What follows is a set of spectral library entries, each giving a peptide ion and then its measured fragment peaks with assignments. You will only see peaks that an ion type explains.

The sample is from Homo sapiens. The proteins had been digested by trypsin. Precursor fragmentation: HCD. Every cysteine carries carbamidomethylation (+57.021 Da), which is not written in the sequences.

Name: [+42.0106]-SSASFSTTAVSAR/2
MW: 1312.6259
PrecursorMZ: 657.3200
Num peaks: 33
102.055 37 a1
120.081 415 imm(F)
131.081 134 int(SA-CO)
158.092 125 y1-NH3
159.076 285 int(SA)
171.112 208 int(AV)
175.119 568 y1
199.071 576 b2-H2O
207.113 151 int(SF-CO)
217.082 106 b2
228.097 308 int(SAS-H2O)
229.129 112 y2-NH3
235.108 35 int(SF)
240.133 60 int(AVS-H2O)
246.108 56 int(SAS)
246.156 123 y2
258.145 147 int(AVS)
260.124 117 a3
270.107 434 b3-H2O
288.118 499 b3
316.162 42 y3-NH3
333.188 300 y3
357.140 590 b4-H2O
375.148 234 b4
432.257 196 y4
503.297 210 y5
504.208 108 b5-H2O
604.340 310 y6
705.388 343 y7
792.420 999 y8
939.488 520 y9
1008.515 42 y10-H2O
1026.520 550 y10
Match confidence: 99%